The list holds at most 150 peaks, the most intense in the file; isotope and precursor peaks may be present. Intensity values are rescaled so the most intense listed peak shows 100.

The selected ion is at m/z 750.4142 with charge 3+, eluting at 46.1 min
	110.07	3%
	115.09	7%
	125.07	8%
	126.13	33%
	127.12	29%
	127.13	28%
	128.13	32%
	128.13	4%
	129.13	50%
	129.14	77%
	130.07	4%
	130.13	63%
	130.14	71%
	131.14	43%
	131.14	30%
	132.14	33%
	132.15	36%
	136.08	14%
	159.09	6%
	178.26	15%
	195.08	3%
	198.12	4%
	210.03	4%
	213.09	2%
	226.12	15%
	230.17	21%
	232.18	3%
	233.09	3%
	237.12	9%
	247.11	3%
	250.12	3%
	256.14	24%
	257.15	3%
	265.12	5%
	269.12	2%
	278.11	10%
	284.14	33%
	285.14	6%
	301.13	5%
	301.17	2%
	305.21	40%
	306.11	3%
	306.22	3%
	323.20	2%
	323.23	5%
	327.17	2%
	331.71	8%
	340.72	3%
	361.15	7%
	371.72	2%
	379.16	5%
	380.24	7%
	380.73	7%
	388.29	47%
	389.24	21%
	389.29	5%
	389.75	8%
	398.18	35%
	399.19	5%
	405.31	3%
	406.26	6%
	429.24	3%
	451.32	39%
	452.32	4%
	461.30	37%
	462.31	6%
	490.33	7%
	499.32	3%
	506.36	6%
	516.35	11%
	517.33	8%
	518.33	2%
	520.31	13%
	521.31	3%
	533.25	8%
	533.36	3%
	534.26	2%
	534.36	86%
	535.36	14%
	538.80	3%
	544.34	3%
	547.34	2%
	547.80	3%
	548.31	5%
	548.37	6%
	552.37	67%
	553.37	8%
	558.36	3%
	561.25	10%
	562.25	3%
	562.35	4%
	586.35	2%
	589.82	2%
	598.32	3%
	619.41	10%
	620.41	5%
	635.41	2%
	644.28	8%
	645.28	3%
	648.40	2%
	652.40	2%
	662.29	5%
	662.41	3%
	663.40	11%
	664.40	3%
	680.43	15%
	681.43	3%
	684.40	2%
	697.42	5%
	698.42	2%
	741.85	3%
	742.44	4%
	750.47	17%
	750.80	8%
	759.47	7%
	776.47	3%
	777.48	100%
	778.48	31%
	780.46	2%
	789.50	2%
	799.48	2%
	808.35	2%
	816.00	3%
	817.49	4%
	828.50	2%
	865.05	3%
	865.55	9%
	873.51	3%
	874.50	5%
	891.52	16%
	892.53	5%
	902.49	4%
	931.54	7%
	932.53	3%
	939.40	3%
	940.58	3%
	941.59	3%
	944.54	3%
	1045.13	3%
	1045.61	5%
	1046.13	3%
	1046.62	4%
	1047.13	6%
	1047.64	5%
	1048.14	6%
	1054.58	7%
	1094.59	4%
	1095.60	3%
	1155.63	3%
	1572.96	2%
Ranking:
#1 TK(tmtpro)PWNYTYNPQTK(tmtpro) - confident
PTMs: a TMTpro tag on K2 and a TMTpro tag on K13
Mass error: +3.1 ppm
Bond coverage: 10 of 12
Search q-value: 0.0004
From protein: Glycogenin-1 (Gyg1, Q9R062)
Position in protein: 217-229
Protein's organism: Mus musculus
Measured neutral mass: 2248.221 Da
Annotated peaks: 777.48 y4, 534.36 b2, 129.14 tag reporter, 130.14 tag reporter, 552.37 y2, 130.13 tag reporter, 129.13 tag reporter, 131.14 tag reporter, 305.21 cleaved tag, 451.32 y1, 132.15 tag reporter, 398.18 PWN internal, 126.13 tag reporter, 284.14 PW internal, 132.14 tag reporter, 128.13 tag reporter, 778.48 y4 isotope, 131.14 tag reporter, 127.12 tag reporter, 127.13 tag reporter, 256.14 PW-CO internal, 389.24 y4++, 891.52 y5, 680.43 y3, 226.12 PQ internal, 535.36 b2 isotope, 136.08 imm(Y), 516.35 b2-H2O, 663.40 y3-NH3, 561.25 PWNY internal, 278.11 NY internal, 237.12 YT-CO internal, 517.33 b2-NH3, 553.37 y2 isotope, 331.71 y3-H2O++, 389.75 y4++ isotope, 380.24 y4-H2O++, 1054.58 y6, 361.15 NYT-H2O internal, 931.54 b5, 759.47 y4-H2O, 380.73 y4-NH3++, 285.14 PW internal isotope, 159.09 imm(W), 506.36 a2, 265.12 YT internal, 892.53 y5 isotope, 379.16 NYT internal, 399.19 PWN internal isotope, 301.13 WN internal, 874.50 y5-NH3, 662.29 PWNYT internal, 817.49 b4, 128.13 tag reporter, 452.32 y1 isotope, 198.12 PQ-CO internal, 1094.59 b6, 250.12 NY-CO internal, 562.25 PWNY internal isotope, 664.40 y3-NH3 isotope, 681.43 y3 isotope, 662.41 y3-H2O, 247.11 YT-H2O internal, 306.22 cleaved tag isotope, 598.32 b7++, 538.80 b6-H2O++, 547.80 b6++, 932.53 b5 isotope, 340.72 y3++, 1155.63 y7, 1095.60 b6 isotope, 257.15 PW-CO internal isotope, 873.51 y5-H2O, 327.17 PQT internal, 589.82 b7-NH3++, 518.33 b2-NH3 isotope, 789.50 a4, 799.48 b4-H2O

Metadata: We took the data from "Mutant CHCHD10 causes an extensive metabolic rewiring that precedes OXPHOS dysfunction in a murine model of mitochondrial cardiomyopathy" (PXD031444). The sample derives from Mus musculus. Sample details: material: heart. Proteolysis: trypsin. Acquired on Orbitrap Fusion Lumos with HCD.